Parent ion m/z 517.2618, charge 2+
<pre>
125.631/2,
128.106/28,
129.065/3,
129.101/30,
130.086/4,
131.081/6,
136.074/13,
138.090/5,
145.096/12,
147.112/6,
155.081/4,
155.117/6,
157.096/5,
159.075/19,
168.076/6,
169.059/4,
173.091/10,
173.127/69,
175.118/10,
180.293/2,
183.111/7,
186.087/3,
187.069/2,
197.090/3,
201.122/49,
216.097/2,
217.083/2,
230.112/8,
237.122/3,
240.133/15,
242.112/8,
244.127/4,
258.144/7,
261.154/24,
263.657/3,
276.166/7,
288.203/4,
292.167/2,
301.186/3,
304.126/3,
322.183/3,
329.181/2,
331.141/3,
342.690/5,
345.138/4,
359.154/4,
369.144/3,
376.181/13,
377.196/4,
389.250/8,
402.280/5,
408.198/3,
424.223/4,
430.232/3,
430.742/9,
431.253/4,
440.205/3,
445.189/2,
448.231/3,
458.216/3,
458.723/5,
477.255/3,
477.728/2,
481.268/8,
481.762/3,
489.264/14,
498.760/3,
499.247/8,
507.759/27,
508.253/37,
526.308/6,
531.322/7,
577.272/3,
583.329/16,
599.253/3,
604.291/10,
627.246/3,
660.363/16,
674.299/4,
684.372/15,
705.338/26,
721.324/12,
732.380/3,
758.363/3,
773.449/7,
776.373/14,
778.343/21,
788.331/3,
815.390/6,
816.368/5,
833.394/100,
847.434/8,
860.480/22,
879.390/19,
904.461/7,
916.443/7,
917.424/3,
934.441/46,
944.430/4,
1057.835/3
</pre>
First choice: VTGATDLDNK [confident]
Molecular formula: C42H72N12O18; Calculated mass: 1032.5088 Da; Error: +0.3 ppm; Share of listed intensity explained: 58%; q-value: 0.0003; Residues whose order the peaks leave open: none
Annotated peaks: {"y8": 833.394, "a2": 173.127, "b2": 201.122, "y9": 934.441, "precursor-H2O 2+": 508.253, "y1-H2O": 129.101, "y6": 705.338, "y2": 261.154, "internal-TG": 159.075, "b3-H2O": 240.133, "y7": 776.373, "y4": 489.264, "y3": 376.181, "internal-AT-CO": 145.096, "y5": 604.291, "internal-AT": 173.091, "internal-TGA": 230.112, "y9-H2O": 916.443, "b2-H2O": 183.111, "b3": 258.144, "internal-TG-CO": 131.081, "y1": 147.112, "y8-H2O": 815.390, "y8-NH3": 816.368, "y9-H2O 2+": 458.723, "y2-NH3": 244.127, "y3-NH3": 359.154, "internal-AT-H2O": 155.081, "y1-NH3": 130.086, "internal-GATD": 345.138, "internal-GA": 129.065, "b5": 430.232, "y9-NH3": 917.424, "a4": 301.186, "y7-H2O": 758.363, "y8-H2O 2+": 408.198, "b4": 329.181, "internal-TDLD": 445.189}

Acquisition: Digestion of the proteins employed trypsin. Instrument: Orbitrap Exploris 480; fragmentation: HCD.